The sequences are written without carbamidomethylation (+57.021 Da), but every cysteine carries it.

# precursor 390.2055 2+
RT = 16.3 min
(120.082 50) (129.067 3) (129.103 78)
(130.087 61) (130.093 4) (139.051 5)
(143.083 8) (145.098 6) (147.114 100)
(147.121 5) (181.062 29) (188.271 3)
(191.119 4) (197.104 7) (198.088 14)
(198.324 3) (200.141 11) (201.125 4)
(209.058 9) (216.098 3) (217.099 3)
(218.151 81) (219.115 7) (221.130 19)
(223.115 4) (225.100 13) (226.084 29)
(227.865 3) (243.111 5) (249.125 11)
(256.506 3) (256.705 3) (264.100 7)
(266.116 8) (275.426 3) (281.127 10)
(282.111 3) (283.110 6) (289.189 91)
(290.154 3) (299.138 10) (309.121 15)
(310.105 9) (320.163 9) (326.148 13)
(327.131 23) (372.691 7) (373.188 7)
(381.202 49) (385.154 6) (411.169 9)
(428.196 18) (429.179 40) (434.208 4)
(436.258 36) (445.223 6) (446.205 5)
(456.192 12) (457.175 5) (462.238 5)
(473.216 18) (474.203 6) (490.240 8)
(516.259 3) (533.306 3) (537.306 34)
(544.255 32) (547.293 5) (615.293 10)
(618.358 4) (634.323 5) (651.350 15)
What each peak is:
120.082 immonium F
129.103 y1-18
130.087 y1-17
143.083 internal AA
147.114 y1
191.119 internal FA-28
198.088 internal NT-18
200.141 y2-18
201.125 y2-17
216.098 internal NT
218.151 y2
219.115 internal FA
221.130 internal TF-28
225.100 b2-18
226.084 b2-17
243.111 b2
249.125 internal TF
289.189 y3
290.154 internal FAA
320.163 internal TFA
326.148 b3-18
327.131 b3-17
381.202 p-18^2
434.208 internal NTFA
436.258 y4
473.216 b4-18
474.203 b4-17
537.306 y5
544.255 b5-18
615.293 b6-18
634.323 y6-17
651.350 y6
Best match: QNTFAAK [0.99]
PTMs: none | Elemental formula: C34H54N10O11 | Matched intensity: 73% | Cleavages seen: 6 of 6 | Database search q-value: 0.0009 | Residues whose order the peaks leave open: none

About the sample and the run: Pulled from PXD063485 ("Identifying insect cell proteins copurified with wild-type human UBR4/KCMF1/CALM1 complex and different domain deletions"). The origin of the sample is Trichoplusia ni. Sample conditions: strain: High Five cells; material: purified recombinant human UBR4/KCMF1/CALM1 complex with copurified insect proteins; extract: HisTrap affinity and size-exclusion purification. Proteins were subjected to digestion with trypsin. The spectra come from Orbitrap Exploris 480, and fragmentation was by HCD.